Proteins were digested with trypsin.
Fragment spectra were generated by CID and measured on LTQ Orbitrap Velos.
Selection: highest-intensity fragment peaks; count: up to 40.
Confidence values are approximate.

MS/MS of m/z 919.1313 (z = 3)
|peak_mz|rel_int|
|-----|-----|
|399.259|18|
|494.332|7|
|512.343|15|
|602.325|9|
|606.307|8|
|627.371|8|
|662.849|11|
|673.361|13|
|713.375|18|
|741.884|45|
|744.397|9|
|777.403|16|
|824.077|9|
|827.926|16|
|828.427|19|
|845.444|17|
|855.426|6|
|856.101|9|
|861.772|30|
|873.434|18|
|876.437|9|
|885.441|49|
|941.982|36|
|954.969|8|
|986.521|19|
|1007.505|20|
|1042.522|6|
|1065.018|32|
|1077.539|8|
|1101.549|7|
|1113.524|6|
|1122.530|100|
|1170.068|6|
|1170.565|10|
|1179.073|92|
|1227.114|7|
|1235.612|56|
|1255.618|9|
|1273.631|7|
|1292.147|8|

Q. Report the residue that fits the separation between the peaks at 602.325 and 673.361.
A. Gap of 71.036 observed, consistent with residue mass 71.037 for alanine (A).

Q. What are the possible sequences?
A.
  TAIILDDMIDTAGTITHGATAAIDAGAR (prob. 99%)

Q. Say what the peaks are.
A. {"602.325": "y6", "673.361": "y7", "744.397": "y8", "845.444": "y9", "606.307": "y13^2+", "662.849": "y14^2+", "713.375": "y15^2+", "741.884": "y16^2+", "777.403": "y17^2+", "827.926": "y18^2+", "885.441": "y19^2+", "941.982": "y20^2+", "1007.505": "y21^2+", "1065.018": "y22^2+", "1122.530": "y23^2+", "1179.073": "y24^2+", "1235.612": "y25^2+", "824.077": "y25^3+", "1292.147": "y26^2+", "861.772": "y26^3+", "399.259": "b4", "512.343": "b5", "627.371": "b6", "873.434": "b8", "986.521": "b9", "1101.549": "b10", "1273.631": "b12", "1077.539": "b22^2+", "1227.114": "b25^2+", "1255.618": "b26^2+", "876.437": "y19-H2O^2+", "1113.524": "y23-H2O^2+", "1170.068": "y24-H2O^2+", "1170.565": "y24-NH3^2+", "494.332": "b5-H2O", "855.426": "b8-H2O", "828.427": "y18^2+ 13C"}